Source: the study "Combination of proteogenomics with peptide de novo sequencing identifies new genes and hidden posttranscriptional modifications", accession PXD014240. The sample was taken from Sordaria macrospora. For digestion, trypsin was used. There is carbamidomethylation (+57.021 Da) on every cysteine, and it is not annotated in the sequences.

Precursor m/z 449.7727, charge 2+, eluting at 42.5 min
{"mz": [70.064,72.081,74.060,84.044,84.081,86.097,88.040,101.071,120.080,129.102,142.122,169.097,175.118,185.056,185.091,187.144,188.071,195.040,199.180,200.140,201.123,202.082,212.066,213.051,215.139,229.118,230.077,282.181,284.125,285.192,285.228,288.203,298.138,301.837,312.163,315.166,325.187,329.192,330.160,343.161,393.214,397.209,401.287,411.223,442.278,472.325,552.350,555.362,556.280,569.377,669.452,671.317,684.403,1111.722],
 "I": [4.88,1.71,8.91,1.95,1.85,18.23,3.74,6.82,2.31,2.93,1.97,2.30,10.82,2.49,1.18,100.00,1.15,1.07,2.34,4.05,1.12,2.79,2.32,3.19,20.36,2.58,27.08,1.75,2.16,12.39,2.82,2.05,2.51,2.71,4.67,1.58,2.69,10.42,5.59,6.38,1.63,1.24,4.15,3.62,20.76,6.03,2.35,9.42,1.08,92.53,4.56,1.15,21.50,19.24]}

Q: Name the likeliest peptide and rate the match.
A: TLDPALLR
Match confidence: very strong, 99%

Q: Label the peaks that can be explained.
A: 70.064 (imm(P)) | 74.060 (a1) | 86.097 (imm(L/I)) | 88.040 (imm(D)) | 169.097 (PA internal) | 175.118 (y1) | 187.144 (a2) | 201.123 (LD-CO internal) | 215.139 (b2) | 229.118 (LD internal) | 282.181 (PAL internal) | 284.125 (DPA internal) | 285.192 (y5^2+) | 288.203 (y2) | 397.209 (LDPA internal) | 401.287 (y3) | 472.325 (y4) | 552.350 (y5-NH3) | 569.377 (y5) | 684.403 (y6)

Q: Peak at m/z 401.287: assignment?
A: The identity of the m/z 401.287 peak is y3: the last 3 residues (LLR), charge 1+.

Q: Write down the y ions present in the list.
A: y1, y2, y3, y4, y5 and y6.